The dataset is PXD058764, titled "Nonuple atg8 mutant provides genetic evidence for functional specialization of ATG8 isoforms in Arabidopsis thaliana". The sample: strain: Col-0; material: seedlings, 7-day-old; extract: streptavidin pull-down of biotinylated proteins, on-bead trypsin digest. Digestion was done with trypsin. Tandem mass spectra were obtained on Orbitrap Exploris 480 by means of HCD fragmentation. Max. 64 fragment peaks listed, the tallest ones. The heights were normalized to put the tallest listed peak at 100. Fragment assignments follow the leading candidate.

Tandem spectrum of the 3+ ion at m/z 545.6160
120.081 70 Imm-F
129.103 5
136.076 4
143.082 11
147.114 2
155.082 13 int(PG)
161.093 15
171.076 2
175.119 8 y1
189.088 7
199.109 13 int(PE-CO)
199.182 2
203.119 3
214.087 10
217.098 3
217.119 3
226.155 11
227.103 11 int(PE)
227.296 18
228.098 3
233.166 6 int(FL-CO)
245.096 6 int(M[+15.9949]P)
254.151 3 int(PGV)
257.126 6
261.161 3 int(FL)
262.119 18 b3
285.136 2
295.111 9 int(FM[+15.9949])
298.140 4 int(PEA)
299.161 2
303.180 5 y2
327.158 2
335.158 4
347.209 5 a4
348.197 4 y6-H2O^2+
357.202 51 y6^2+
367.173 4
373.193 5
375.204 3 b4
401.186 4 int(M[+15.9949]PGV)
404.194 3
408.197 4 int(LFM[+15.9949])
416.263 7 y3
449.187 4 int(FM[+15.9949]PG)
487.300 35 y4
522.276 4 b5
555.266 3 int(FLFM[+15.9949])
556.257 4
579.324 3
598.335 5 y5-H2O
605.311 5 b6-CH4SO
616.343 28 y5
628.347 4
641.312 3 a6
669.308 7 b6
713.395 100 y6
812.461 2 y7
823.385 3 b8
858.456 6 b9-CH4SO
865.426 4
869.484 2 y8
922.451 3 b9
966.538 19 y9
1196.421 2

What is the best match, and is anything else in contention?
- GGFLFM[+15.9949]PGVPEAIQR 99%

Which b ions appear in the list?
b3, b4, b5, b6, b8 and b9.

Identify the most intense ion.
m/z 713.395 represents y6, namely the last 6 residues (PEAIQR), charge 1+.